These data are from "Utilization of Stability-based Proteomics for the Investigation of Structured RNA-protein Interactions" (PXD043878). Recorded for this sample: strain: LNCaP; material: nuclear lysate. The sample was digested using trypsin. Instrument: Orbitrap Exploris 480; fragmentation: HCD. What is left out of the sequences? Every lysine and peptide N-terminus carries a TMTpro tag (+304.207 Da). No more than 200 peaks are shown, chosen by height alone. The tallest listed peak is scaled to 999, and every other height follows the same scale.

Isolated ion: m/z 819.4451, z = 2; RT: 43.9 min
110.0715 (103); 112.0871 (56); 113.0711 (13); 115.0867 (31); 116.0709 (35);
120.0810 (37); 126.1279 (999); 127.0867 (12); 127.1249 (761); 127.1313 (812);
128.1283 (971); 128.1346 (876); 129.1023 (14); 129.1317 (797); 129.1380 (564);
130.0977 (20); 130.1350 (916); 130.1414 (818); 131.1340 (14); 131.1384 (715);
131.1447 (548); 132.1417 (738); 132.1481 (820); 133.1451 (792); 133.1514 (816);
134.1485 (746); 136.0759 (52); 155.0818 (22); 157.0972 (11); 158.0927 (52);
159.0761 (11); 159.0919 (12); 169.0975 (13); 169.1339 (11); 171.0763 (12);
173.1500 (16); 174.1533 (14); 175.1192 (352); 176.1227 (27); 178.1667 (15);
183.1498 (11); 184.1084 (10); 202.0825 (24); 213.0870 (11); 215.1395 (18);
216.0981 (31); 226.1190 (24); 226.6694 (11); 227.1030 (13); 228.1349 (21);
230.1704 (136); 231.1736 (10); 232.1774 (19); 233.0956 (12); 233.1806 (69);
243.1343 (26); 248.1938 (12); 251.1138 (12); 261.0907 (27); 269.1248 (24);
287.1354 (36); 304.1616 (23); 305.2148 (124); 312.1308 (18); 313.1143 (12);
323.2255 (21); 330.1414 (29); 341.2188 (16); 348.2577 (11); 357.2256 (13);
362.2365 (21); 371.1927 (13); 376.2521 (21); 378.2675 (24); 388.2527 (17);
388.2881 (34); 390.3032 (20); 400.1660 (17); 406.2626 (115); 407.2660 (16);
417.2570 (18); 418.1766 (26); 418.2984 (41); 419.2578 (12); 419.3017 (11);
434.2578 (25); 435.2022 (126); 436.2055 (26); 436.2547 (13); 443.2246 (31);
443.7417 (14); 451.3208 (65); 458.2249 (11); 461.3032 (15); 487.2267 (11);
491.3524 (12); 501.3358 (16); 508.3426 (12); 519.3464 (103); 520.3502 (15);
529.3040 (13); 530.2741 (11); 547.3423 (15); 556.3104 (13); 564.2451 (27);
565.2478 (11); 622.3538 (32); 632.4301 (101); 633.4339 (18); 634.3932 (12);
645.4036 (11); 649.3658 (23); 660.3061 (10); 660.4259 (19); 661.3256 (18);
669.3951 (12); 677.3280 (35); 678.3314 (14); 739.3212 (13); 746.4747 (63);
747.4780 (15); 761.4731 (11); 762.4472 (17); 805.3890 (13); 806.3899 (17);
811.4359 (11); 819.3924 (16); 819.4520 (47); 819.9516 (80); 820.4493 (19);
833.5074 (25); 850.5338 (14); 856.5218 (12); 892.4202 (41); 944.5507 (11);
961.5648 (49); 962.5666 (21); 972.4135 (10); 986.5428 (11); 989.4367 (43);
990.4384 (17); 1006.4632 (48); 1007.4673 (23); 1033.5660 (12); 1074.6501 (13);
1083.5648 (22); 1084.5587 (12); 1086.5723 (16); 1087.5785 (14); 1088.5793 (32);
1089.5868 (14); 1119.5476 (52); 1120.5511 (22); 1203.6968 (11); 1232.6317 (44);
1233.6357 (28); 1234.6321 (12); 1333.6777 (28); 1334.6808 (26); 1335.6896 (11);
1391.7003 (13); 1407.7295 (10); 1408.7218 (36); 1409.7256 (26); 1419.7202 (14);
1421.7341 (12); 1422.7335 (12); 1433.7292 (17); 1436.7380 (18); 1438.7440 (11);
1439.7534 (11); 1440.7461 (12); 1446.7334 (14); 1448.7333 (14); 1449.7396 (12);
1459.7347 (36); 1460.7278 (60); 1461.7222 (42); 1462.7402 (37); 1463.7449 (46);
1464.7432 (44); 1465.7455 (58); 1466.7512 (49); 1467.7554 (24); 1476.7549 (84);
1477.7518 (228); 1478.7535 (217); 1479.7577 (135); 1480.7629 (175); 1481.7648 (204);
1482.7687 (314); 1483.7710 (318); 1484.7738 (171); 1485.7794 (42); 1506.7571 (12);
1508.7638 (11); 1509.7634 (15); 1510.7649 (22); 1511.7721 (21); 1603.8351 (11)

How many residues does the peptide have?
It has 11 residues.

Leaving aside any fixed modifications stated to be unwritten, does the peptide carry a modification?
No, nothing to report.

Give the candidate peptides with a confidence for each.
TLLNSQLEMER
Match confidence: 0.99

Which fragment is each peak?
{"112.0871": "R-NH3 immonium", "126.1279": "tag reporter", "127.1249": "tag reporter", "127.1313": "tag reporter", "128.1283": "tag reporter", "128.1346": "tag reporter", "129.1317": "tag reporter", "129.1380": "tag reporter", "130.1350": "tag reporter", "130.1414": "tag reporter", "131.1340": "tag reporter", "131.1384": "tag reporter", "131.1447": "tag reporter", "132.1417": "tag reporter", "132.1481": "tag reporter", "133.1451": "tag reporter", "133.1514": "tag reporter", "134.1485": "tag reporter", "158.0927": "y1-NH3", "175.1192": "y1", "176.1227": "y1 isotope", "287.1354": "y2-NH3", "304.1616": "y2", "305.2148": "tag ion", "312.1308": "internal NSQ-H2O", "330.1414": "internal NSQ", "341.2188": "internal LLN", "371.1927": "internal QLE", "378.2675": "a1", "406.2626": "b1", "407.2660": "b1 isotope", "418.1766": "y3-NH3", "435.2022": "y3", "436.2055": "y3 isotope", "443.2246": "internal LNSQ", "458.2249": "internal SQLE", "491.3524": "a2", "501.3358": "b2-H2O", "519.3464": "b2", "520.3502": "b2 isotope", "564.2451": "y4", "565.2478": "y4 isotope", "632.4301": "b3", "633.4339": "b3 isotope", "660.3061": "y5-NH3", "677.3280": "y5", "678.3314": "y5 isotope", "746.4747": "b4", "747.4780": "b4 isotope", "805.3890": "y6", "819.4520": "precursor++", "819.9516": "precursor++ isotope", "820.4493": "precursor++ 2nd isotope", "833.5074": "b5", "892.4202": "y7", "961.5648": "b6", "962.5666": "b6 isotope", "989.4367": "y8-NH3", "990.4384": "y8-NH3 isotope", "1006.4632": "y8", "1007.4673": "y8 isotope", "1074.6501": "b7", "1119.5476": "y9", "1120.5511": "y9 isotope", "1203.6968": "b8", "1232.6317": "y10", "1233.6357": "y10 isotope", "1234.6321": "y10 2nd isotope"}

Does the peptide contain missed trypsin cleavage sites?
Zero.

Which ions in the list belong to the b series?
b1, b2, b3, b4, b5, b6, b7 and b8.

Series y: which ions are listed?
y1, y2, y3, y4, y5, y6, y7, y8, y9 and y10.